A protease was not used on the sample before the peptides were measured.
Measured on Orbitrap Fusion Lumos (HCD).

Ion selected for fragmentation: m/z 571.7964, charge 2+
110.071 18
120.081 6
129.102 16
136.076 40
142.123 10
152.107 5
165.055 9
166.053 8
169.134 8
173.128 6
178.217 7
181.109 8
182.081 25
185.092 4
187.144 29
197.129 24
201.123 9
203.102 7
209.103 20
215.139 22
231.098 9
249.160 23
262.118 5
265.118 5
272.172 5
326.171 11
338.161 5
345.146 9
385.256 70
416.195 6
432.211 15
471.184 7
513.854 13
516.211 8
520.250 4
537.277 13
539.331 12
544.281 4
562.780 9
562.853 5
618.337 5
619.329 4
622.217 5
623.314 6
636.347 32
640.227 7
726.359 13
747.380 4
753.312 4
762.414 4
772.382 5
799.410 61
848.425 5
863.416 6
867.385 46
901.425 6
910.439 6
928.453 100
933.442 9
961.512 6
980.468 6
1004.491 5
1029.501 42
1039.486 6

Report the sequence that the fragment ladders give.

Precursor (2+) at m/z 571.7964: neutral mass 1141.578 Da.

y series, read from the C-terminus, starting from water plus a proton (19.018):
y1 182.081: +163.063 = Y
y(n) 537.277: +355.196 = a stretch of undetermined residues
y(n) 636.347: +99.070 = V
y(n) 799.410: +163.063 = Y
y(n) 928.453: +129.043 = E
y(n) 1029.501: +101.048 = T
Mass difference, last y ion to MH+: 113.08 = L/I

Reading the b ions from the N-terminus, with a proton (1.007) as the start:
b2 215.139: +214.132 = a gap that may be L/I + T (this step gives no order)
b(n) 762.414: +547.275 = a stretch of undetermined residues
b(n) 961.512: +199.098 = a gap that may be A + Q (this step gives no order)
MH+ less water exceeds the last b ion by 163.06, corresponding to Y

Joining the ladders at b 762.414 and y 537.277: 156.10 = R

These singly charged ions give only part of the sequence: LTEYVR[199.098]Y. Each L may be isoleucine.

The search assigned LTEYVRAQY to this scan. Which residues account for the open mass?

- AQ: calculated 199.096, observed 199.098
Peptide mass: 1141.577 Da (calculated).

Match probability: 0.99
Assigned peaks:
| m/z | ion |
|---|---|
| 136.076 | imm Y |
| 182.081 | y1 |
| 187.144 | a2 |
| 197.129 | b2-H2O |
| 203.102 | int TE-CO |
| 215.139 | b2 |
| 231.098 | int TE |
| 326.171 | b3-H2O |
| 520.250 | y4-NH3 |
| 537.277 | y4 |
| 636.347 | y5 |
| 762.414 | b6 |
| 799.410 | y6 |
| 910.439 | y7-H2O |
| 928.453 | y7 |
| 961.512 | b8 |
| 1029.501 | y8 |
Further peaks fit a co-eluting peptide: HAFQLEHIM[Oxidation] (2+), giving y1 166.053, b2 209.103, y3 416.195, b6 726.359, b7 863.416, y8 1004.491